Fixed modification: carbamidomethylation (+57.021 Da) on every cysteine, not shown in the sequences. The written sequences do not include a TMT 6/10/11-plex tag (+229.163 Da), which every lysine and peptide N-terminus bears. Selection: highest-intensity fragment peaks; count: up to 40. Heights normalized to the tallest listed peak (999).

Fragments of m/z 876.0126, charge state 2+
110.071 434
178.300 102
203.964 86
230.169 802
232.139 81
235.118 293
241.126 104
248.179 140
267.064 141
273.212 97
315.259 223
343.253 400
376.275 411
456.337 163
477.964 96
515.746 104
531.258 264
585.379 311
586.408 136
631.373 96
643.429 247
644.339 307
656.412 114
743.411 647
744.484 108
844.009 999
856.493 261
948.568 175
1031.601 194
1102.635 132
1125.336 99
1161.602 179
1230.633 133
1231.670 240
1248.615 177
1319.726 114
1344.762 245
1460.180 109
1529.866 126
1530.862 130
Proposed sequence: IIEAM[Oxidation]GFTGPLK
Probability: 99%
Modified residues: oxidation on M5
Elemental formula: C75[13C]8H137N15[15N]2O21S
Theoretical neutral mass: 1750.0105 Da
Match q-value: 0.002
Precursor neutral mass: 1750.011 Da
Order not fixed by the main ion series: G6-F7, P10-L11
Identified fragments: 230.169 intact tag; 315.259 a1; 343.253 b1; 376.275 y1; 456.337 b2; 585.379 b3; 586.408 y3; 643.429 y4; 656.412 b4; 744.484 y5; 844.009 prec-64(2+); 948.568 y7; 1031.601 y8-64; 1102.635 y9-64; 1344.762 y11-64

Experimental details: Organisms in this study: Homo sapiens and Mus musculus. Conditions of this sample: method: TMT isobaric labelling, high pH reversed-phase fractionation, nanoLC-MS/MS DDA; fraction: fraction 7. The sample was digested using trypsin. Peptide fragmentation: HCD.